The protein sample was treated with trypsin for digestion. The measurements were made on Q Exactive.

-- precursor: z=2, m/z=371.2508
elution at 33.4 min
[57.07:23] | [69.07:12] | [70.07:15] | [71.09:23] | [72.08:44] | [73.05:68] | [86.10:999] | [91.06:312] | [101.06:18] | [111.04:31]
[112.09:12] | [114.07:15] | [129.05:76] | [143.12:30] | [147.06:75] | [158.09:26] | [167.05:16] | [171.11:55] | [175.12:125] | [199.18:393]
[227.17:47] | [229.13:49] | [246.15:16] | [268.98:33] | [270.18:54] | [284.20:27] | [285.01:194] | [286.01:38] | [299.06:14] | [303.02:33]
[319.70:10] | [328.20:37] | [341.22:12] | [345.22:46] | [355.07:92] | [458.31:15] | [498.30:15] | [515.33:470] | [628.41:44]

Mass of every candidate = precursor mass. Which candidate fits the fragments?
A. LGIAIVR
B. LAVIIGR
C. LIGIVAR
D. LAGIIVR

Pick C, LIGIVAR. Looking at matched b and y ions, we get 5 for A, 5 for B, 8 for C and 2 for D.

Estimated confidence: very strong
Assigned peaks:
- 175.12: y1 +R
- 246.15: y2 +A
- 345.22: y3 +V
- 458.31: y4 +I
- 515.33: y5 +G
- 628.41: y6 +I
- 227.17: b2 +LI
- 284.20: b3 +G
- 158.09: y1-NH3
- 229.13: y2-NH3
- 328.20: y3-NH3
- 498.30: y5-NH3
- 199.18: a2
- 143.12: internal-IG-CO
- 171.11: internal-IG
- 270.18: internal-GIV
- 341.22: internal-GIVA
- 72.08: V immonium
- 86.10: L/I immonium
- 112.09: R-NH3 immonium